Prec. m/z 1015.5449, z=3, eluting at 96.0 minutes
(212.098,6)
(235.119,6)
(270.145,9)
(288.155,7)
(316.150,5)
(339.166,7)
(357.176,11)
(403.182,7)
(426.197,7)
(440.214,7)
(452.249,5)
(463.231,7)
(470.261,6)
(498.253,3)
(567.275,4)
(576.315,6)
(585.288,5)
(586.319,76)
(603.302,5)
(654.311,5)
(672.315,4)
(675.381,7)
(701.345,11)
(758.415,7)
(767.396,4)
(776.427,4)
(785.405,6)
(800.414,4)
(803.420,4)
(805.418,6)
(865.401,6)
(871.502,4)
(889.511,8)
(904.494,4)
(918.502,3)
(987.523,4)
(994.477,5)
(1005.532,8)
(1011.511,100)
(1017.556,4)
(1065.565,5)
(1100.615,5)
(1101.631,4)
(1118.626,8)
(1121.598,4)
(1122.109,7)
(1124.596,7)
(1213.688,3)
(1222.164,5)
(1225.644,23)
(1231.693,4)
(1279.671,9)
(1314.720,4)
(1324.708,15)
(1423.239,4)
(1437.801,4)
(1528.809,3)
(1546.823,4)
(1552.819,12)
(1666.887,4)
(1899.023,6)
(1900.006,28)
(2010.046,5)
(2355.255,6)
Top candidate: SLSSLDSLITQPHLDIVTLPNVDPNLDK
Confidence: firm, 99%
Close rivals: nothing close
PTMs: none
Formula: C134H222N34O46
Calculated mass: 3043.6077 Da
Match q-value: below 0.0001
Source protein: Multicopper oxidase (SMACR_03042, A0A8S8ZTW7)
Position in protein: 551-578
Residues whose order the peaks leave open: S1-S3, S4-D6, S7-L8, I9-T10, P12-L14, P20-N21, P24-K28
Explained peaks: int PH = 235.119 | b_3-H2O = 270.145 | b_3 = 288.155 | int SLD = 316.150 | b_4-H2O = 357.176 | int SSLD = 403.182 | int PNVD = 426.197 | int DPNL = 440.214 | int PHLD = 463.231 | b_5-H2O = 470.261 | int PHLDI = 576.315 | b_6-H2O = 585.288 | y_5 = 586.319 | b_6 = 603.302 | b_7-H2O = 672.315 | int PHLDIV = 675.381 | y_6 = 701.345 | b_8-H2O = 785.405 | y_7 = 800.414 | b_8 = 803.420 | y_9-NH3 = 994.477 | y_18-H2O++ = 1005.532 | y_9 = 1011.511 | b_10 = 1017.556 | y_20++ = 1121.598 | y_20++ iso1 = 1122.109 | y_10 = 1124.596 | y_11 = 1225.644 | y_12 = 1324.708 | y_13 = 1437.801 | y_14 = 1552.819 | y_17 = 1900.006 | y_18-H2O = 2010.046

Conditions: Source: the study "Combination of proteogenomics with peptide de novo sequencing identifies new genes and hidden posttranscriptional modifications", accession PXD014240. The biological source of the sample is Sordaria macrospora. Sample details: strain: R19027 (wild type); genotype: wild type; genome: PRJNA391581; material: mycelium; time: 7 days; medium: BMM liquid medium; method: trypsin digestion, pH 8. For digestion, trypsin was used.